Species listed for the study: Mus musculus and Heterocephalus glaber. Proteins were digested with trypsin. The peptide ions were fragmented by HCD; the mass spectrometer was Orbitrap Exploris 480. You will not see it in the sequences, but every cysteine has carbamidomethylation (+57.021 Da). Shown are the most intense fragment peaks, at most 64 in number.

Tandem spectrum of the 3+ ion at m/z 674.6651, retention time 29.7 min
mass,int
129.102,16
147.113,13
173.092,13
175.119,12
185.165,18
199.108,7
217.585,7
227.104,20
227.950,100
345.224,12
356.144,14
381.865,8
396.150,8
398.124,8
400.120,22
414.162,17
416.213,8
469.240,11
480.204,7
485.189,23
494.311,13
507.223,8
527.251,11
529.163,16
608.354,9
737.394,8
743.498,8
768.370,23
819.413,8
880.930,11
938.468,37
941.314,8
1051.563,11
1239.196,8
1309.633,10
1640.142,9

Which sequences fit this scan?
ATQSVPEEEISNENPHLK, confident, 99%

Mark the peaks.
- y1-H2O, 129.102
- y1, 147.113
- b2, 173.092
- PEE internal, 356.144
- TQSV internal, 416.213
- b5-H2O, 469.240
- PEEE internal, 485.189
- y4, 494.311
- y5, 608.354
- y6, 737.394
- y13++, 768.370
- y8, 938.468
- y9, 1051.563
- y11, 1309.633

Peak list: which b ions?
b2.

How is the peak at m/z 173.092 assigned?
Peak m/z 173.092 -> b2: the first 2 residues (AT), charge 1+.

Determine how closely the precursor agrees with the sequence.
Calc. m/z 674.6640, error +1.6 ppm.